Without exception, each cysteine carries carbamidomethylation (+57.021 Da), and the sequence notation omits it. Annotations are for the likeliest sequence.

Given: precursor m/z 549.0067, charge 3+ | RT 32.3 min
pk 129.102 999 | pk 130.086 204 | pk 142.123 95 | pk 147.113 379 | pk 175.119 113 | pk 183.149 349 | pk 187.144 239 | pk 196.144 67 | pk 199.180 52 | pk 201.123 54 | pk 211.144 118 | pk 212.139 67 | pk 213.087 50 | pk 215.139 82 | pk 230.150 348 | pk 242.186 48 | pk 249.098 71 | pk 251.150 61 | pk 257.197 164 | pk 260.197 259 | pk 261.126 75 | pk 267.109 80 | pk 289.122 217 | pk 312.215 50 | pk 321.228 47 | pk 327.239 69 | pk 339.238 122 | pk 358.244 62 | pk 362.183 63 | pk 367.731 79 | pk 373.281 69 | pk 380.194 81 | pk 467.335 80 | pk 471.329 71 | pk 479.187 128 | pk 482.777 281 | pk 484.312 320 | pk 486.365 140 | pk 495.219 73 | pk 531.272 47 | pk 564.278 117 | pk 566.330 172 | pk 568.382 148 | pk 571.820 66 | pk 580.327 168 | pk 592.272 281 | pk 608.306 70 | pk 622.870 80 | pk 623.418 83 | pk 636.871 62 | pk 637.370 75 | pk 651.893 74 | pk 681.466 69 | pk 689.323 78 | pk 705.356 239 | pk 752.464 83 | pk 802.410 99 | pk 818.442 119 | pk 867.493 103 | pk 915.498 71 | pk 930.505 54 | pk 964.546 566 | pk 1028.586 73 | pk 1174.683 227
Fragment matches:
147.113	y1
260.197	y2
373.281	y3
187.144	y3++
486.365	y4
623.418	y5
312.215	y5++
752.464	y6
867.493	y7
964.546	y8
482.777	y8++
1174.683	y10
651.893	y11++
215.139	b2
471.329	b4
568.382	b5
681.466	b6
580.327	b10++
636.871	b11++
129.102	y1-H2O
130.086	y1-NH3
242.186	y2-H2O
367.731	y6-H2O++
339.238	internal KPI
358.244	internal TKK
362.183	internal EHL-H2O
380.194	internal EHL
467.335	internal KKPI
479.187	internal PDEH
495.219	internal DEHL
592.272	internal PDEHL
689.323	internal PIPDEH
705.356	internal PDEHLI
637.370	b11++ 13C
Interpretation: ITKKPIPDEHLILK
Conf.: 99%
Other contenders: -
Modified residues: none
Elemental formula: C77H133N19O20
Calculated mass: 1643.9974 Da
Precursor mass error: +0.5 ppm
Intensity explained: 63%
Bond coverage: 12 of 13
Protein: Protein transport protein Sec31A (SEC31A, O94979)
Protein positions: 1107-1120
Species: Homo sapiens

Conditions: Taxon: Homo sapiens. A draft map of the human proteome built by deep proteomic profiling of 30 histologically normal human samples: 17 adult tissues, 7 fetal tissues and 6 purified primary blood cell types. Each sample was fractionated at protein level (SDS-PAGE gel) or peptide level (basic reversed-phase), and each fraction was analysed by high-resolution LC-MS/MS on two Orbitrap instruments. Experimental condition: clinical group: histologically normal; time: fetal; material: ovary; extract: basic reversed-phase peptide fractionation; method: basic reversed-phase fractionation, LTQ Orbitrap Elite; fraction: 12. The sample was digested using trypsin. How were the ions fragmented? By HCD.